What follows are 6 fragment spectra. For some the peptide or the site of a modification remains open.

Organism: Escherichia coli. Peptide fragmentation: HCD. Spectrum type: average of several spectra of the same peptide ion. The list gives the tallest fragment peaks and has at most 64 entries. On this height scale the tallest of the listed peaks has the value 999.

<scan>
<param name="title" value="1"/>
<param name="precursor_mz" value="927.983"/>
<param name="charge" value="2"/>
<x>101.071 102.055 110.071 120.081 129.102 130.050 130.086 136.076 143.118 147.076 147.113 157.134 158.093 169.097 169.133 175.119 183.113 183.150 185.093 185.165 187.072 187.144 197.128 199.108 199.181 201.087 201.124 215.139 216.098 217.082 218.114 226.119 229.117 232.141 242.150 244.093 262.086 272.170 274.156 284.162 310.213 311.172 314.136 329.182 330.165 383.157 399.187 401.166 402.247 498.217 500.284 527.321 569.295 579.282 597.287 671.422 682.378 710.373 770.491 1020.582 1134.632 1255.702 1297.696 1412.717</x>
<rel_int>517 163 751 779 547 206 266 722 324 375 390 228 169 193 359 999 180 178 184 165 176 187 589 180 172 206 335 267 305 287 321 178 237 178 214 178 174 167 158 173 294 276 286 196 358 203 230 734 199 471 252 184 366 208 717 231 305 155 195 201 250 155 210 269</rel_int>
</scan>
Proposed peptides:
  ISQ(deam)LDYNSYVGVIGIGR	0.75
  ISQLDYN(deam)SYVGVIGIGR	0.25
The peaks do not settle the modification site.
Assigned peaks (top candidate):
immonium Y 136.076
y1-NH3 158.093
y1 175.119
b2-H2O 183.113
b2 201.124
y2 232.141
b3 330.165
y4 402.247
y7 671.422
y8 770.491
y10 1020.582
y11 1134.632
y12 1297.696
y13 1412.717

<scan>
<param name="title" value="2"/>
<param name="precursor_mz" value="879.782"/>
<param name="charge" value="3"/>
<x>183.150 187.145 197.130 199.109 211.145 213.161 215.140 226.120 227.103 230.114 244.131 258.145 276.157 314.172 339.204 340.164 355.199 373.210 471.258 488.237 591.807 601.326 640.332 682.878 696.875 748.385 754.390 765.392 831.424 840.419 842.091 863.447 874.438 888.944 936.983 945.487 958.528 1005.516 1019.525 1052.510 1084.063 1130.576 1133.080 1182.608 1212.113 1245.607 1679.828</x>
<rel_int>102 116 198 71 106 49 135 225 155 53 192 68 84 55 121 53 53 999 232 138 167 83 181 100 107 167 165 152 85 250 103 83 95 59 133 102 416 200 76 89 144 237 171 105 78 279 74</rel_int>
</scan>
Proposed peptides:
  ITEQGVHFRNPIN(deam)GDPIFLDPEK	0.99
Mods: deamidation on N13
Assigned peaks:
int PI-CO 183.150
a2 187.145
b2-H2O 197.130
int PE-CO 199.109
int PI 211.145
b2 215.140
int PE 227.103
y2-H2O 258.145
y2 276.157
y3-H2O 355.199
y3 373.210
y8-NH3++ 471.258
y4 488.237
b10++ 591.807
y5 601.326
b11++ 640.332
b12++ 696.875
y6 748.385
b13++ 754.390
b7 765.392
b15++ 840.419
y22+++ 842.091
y15++ 863.447
b16++ 888.944
y16++ 936.983
b17++ 945.487
y8 958.528
y17++ 1005.516
y10 1130.576
b20++ 1133.080
b10 1182.608
y21++ 1212.113
y11 1245.607
b15 1679.828

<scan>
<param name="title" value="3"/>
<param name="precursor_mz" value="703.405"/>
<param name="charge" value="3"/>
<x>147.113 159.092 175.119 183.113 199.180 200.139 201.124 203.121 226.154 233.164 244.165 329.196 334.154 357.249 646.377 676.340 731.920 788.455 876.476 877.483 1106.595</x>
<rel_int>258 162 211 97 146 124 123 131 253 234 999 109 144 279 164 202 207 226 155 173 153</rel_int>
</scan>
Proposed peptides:
  KAFWLAASGRPGPVVVDLPK	0.90
Mods: none
Assigned peaks:
y1 147.113
immonium W 159.092
b2-NH3 183.113
b2 200.139
y2-H2O 226.154
y2 244.165
b3-H2O 329.196
int FW 334.154
y3 357.249
b5 646.377
y15++ 731.920
b17++ 876.476

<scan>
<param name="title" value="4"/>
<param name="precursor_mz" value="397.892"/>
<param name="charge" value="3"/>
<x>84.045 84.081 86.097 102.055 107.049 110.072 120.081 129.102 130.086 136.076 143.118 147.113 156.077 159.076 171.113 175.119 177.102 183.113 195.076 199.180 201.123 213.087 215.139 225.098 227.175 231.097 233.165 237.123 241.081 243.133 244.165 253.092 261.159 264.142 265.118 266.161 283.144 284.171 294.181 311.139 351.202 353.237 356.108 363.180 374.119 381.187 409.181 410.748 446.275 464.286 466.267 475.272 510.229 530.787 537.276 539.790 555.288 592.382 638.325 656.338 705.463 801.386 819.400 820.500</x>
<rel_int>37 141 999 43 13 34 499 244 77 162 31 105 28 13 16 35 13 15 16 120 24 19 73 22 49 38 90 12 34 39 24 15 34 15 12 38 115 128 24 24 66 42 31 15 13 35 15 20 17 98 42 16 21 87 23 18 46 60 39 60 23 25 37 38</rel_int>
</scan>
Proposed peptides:
  IEEDLKLGFK	0.99
Mods: none
Assigned peaks:
immonium E-H2O 84.045
immonium K-NH3 84.081
immonium L/I 86.097
immonium E 102.055
immonium F 120.081
y1-H2O 129.102
y1-NH3 130.086
int LG-CO 143.118
y1 147.113
int LG 171.113
a2 215.139
b2 243.133
y2 294.181
y3 351.202
y6++ 353.237
int EED-H2O 356.108
int EED 374.119
y7++ 410.748
y4-H2O 446.275
y4 464.286
y8-H2O++ 466.267
y8++ 475.272
y9-H2O++ 530.787
y9++ 539.790
y5 592.382
y6 705.463
y7 820.500

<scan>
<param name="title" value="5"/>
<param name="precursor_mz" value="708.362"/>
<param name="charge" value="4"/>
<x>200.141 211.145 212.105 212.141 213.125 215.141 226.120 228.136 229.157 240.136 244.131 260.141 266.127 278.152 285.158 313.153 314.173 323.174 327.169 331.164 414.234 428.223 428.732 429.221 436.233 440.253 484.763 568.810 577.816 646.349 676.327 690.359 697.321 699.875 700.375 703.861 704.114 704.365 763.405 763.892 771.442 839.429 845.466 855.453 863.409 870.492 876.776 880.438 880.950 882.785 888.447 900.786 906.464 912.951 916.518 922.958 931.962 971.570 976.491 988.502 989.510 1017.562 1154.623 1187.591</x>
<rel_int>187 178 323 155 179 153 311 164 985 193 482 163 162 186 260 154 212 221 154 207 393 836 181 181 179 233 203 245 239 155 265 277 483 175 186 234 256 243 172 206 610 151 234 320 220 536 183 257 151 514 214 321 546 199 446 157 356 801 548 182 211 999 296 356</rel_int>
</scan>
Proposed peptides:
  IAYDRVHLSSYFSHHTAEELSLVR	0.90
Mods: none
Assigned peaks:
y7-H2O++ 414.234
b7++ 428.223
b7++ isotope 428.732
b8++ 484.763
y10-H2O++ 568.810
y10++ 577.816
y11++ 646.349
b6-H2O 700.375
p-H2O++++ 703.861
p-NH3++++ 704.114
p-NH3++++ isotope 704.365
y13++ 763.405
y7 845.466
b7 855.453
y22+++ 882.785
y15++ 888.447
y23+++ 906.464
y8 916.518
y16-H2O++ 922.958
y16++ 931.962
y17++ 988.502
y9 1017.562
y10 1154.623

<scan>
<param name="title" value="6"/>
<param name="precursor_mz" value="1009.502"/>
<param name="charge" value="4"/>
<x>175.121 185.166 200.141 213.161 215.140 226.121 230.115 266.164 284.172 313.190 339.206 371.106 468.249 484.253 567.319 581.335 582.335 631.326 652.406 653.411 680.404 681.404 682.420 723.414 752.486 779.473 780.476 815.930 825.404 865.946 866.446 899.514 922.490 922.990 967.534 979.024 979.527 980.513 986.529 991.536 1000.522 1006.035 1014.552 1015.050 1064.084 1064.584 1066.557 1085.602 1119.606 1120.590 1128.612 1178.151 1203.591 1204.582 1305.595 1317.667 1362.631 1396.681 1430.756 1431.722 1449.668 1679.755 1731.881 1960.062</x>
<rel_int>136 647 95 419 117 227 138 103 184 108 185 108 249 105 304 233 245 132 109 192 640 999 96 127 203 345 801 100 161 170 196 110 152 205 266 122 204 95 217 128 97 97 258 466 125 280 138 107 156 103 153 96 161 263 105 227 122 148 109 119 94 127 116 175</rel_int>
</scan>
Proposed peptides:
  IVSEFGRDAN(deam)DTGSTEVQVALLTAQIN(deam)HLQGHFAEHK	0.85
Mods: deamidation on N10 and deamidation on N27
Assigned peaks:
a2 185.166
b2 213.161
y2-H2O 266.164
y2 284.172
int AQI 313.190
y4 484.253
y5 631.326
y14++ 815.930
y7 825.404
y15++ 866.446
y16++ 922.990
y17++ 979.527
y18-H2O++ 1006.035
y18++ 1015.050
y19++ 1064.584
y9 1066.557
y20-H2O++ 1119.606
y20++ 1128.612
y21++ 1178.151
y10 1203.591
y12 1431.722
y15 1731.881